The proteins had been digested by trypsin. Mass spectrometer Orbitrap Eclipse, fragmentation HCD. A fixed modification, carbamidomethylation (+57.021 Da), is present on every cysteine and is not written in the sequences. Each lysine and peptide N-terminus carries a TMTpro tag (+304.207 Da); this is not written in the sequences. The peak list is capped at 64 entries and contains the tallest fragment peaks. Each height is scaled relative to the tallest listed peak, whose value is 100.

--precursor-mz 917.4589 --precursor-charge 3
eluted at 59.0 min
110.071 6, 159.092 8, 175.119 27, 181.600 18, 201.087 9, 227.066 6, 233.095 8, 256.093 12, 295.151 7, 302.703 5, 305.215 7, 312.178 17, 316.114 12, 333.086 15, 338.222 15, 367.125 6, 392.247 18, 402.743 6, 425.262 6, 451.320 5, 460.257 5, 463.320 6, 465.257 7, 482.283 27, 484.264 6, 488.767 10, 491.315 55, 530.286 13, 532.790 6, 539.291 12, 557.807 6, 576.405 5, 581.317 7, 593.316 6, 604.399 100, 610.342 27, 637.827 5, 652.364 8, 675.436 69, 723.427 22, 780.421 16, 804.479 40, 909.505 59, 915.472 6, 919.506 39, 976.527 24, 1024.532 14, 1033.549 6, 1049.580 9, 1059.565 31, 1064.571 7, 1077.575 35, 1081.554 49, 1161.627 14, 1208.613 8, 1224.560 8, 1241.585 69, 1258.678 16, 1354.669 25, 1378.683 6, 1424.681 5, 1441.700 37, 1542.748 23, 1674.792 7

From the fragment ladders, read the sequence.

The precursor is at m/z 917.4589, its charge is 3+, and its neutral mass is 2749.355 Da.

Reading the y ions from the C-terminus, with water plus a proton (19.018) as the start:
y1 175.119: +156.101 = R
y2 312.178: +137.059 = H
y3 425.262: +113.084 = L/I
y4 482.283: +57.021 = G
y5 610.342: +128.059 = Q
y6 723.427: +113.085 = L/I
y7 909.505: +186.078 = W
y8 1024.532: +115.027 = D
y9 1081.554: +57.022 = G
y10 1241.585: +160.031 = C(+57.02)
y11 1354.669: +113.084 = L/I
y12 1441.700: +87.031 = S
y13 1542.748: +101.048 = T
Gap between the last y ion and the whole peptide (MH+): 1207.61 = a gap (residues unknown)

The b ladder begins at 1.007 (a proton) and is read from the N-terminus:
b1 392.247: +391.240 = S with the terminal +304.21
b2 491.315: +99.068 = V
b3 604.399: +113.084 = L/I
b4 675.436: +71.037 = A
b5 804.479: +129.043 = E
b6 919.506: +115.027 = D
b7 976.527: +57.021 = G
b8 1077.575: +101.048 = T
b9 1208.613: +131.038 = M

With a calculated mass of 2749.349 Da, SVIAEDGTMTSLCGDWLQGLHR is the matched peptide. Caveat: nothing in these steps tells L from I.

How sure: secure
Ions assigned:
m/z 110.071: imm(H)
m/z 159.092: imm(W)
m/z 175.119: y(1)
m/z 201.087: int AE
m/z 233.095: int TM
m/z 295.151: y(2)-NH3
m/z 305.215: cleaved tag
m/z 312.178: y(2)
m/z 316.114: int AED
m/z 333.086: int CGD
m/z 392.247: b(1)
m/z 425.262: y(3)
m/z 463.320: a(2)
m/z 465.257: y(4)-NH3
m/z 482.283: y(4)
m/z 491.315: b(2)
m/z 576.405: a(3)
m/z 593.316: y(5)-NH3
m/z 604.399: b(3)
m/z 610.342: y(5)
m/z 675.436: b(4)
m/z 723.427: y(6)
m/z 804.479: b(5)
m/z 909.505: y(7)
m/z 919.506: b(6)
m/z 976.527: b(7)
m/z 1024.532: y(8)
m/z 1049.580: a(8)
m/z 1059.565: b(8)-H2O
m/z 1077.575: b(8)
m/z 1081.554: y(9)
m/z 1208.613: b(9)
m/z 1224.560: y(10)-NH3
m/z 1241.585: y(10)
m/z 1354.669: y(11)
m/z 1378.683: b(11)-H2O
m/z 1424.681: y(12)-NH3
m/z 1441.700: y(12)
m/z 1542.748: y(13)